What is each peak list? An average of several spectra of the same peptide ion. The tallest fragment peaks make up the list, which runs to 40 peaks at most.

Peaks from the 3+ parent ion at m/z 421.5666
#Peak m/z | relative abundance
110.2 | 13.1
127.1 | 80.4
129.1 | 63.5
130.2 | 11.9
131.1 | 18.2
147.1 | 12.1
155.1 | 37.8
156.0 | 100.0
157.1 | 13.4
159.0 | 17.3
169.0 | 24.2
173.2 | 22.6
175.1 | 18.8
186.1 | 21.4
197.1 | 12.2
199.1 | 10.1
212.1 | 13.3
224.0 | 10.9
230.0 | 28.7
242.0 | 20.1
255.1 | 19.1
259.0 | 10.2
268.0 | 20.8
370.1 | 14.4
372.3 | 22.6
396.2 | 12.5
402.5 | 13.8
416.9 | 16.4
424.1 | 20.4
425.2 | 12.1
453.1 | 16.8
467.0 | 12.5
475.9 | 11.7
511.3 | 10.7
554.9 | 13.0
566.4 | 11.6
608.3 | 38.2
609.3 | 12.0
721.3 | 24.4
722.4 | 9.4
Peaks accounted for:
156.0: y1 +H
255.1: y2 +V
212.1: y4^2 +PA
608.3: y6 +GK
721.3: y7 +I
475.9: y9^2 +TQ
511.3: y10^2 +A
554.9: y11^2 +S
155.1: b2 +GP
242.0: b3 +S
224.0: b3-H2O
127.1: a2
609.3: y6 M+1
722.4: y7 M+1
Best candidate: GPSATQIGKPAVH
Probability correct: 99%
Modified residues: none | Chemical formula: C55H91N17O17 | Monoisotopic mass: 1261.6779 Da | Bonds covered: 8 of 12

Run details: Sample source (organism): Zea mays. Ions fragmented via HCD. The fragment scans are low resolution (about ±0.5 m/z).